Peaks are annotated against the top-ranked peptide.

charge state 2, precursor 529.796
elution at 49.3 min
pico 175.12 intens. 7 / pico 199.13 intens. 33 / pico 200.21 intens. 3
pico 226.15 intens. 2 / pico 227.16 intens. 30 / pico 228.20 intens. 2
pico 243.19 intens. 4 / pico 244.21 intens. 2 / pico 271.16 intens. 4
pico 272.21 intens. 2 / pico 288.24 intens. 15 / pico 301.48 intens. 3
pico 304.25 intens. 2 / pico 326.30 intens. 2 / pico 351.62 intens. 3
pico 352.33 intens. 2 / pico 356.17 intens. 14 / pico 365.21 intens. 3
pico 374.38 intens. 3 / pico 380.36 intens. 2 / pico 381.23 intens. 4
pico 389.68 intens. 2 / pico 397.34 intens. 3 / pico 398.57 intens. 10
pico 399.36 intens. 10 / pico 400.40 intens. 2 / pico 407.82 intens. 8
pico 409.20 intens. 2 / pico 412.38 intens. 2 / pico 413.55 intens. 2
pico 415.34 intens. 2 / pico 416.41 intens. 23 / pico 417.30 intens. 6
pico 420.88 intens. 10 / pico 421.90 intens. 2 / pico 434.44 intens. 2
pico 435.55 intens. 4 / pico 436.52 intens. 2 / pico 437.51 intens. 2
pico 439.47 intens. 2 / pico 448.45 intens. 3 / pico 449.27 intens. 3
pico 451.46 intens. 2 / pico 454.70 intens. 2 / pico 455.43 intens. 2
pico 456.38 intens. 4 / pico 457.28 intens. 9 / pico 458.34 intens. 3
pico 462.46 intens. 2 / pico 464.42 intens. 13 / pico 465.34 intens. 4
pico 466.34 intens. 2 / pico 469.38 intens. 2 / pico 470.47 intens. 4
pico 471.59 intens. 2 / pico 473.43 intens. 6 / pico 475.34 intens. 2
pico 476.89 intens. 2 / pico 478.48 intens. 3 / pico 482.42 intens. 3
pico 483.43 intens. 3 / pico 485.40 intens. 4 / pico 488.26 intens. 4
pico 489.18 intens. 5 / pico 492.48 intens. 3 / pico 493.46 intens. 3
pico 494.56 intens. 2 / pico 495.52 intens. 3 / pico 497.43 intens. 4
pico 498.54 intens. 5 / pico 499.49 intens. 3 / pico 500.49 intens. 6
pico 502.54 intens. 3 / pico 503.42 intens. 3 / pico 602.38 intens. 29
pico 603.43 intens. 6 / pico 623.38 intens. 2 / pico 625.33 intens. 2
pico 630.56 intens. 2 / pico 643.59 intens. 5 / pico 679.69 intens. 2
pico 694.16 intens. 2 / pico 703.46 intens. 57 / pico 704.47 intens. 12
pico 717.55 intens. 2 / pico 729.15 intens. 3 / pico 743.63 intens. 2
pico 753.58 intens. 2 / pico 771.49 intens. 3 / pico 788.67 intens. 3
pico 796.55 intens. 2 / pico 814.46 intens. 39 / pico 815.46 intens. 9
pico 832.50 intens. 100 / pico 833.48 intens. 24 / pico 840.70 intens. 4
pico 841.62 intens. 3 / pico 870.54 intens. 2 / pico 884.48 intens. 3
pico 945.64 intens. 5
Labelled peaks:
y7: 832.50
y6: 703.46
y7-H2O: 814.46
a2: 199.13
b2: 227.16
y5: 602.38
y7+i: 833.48
y3: 416.41
y2: 288.24
b3: 356.17
y8-H2O²⁺: 464.42
y6+i: 704.47
b4: 457.28
y7-H2O²⁺: 407.82
y1: 175.12
y5+i: 603.43
y3+i: 417.30
y8: 945.64
b8: 884.48
b7: 771.49
b4+i: 458.34
b6-H2O: 625.33
Likeliest peptide: LLETADQLR
Conf.: near certain
Lower-ranked matches: none in contention
Elemental formula: C45H79N13O16
Theoretical neutral mass: 1057.5768 Da
Backbone bonds with an ion: 7 of 8
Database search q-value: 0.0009
Protein match: Single-stranded DNA-binding protein (mhp522, Q600D3)
Precursor neutral mass: 1057.577 Da
Stretches of unproven order: A5-D6

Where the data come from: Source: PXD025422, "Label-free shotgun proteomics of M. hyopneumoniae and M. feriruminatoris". Organisms in this study: Mesomycoplasma hyopneumoniae 232 and Mycoplasma feriruminatoris. Recorded for this sample: strain: 232; material: cells; medium: Hayflick medium without glucose with 0.5% sodium pyruvate; time: 48 h growth. Proteins were cut into peptides with trypsin. Mass spectrometer: LTQ Orbitrap Velos. Fragmentation method: CID. Expect fragment mass errors of up to 0.5 m/z.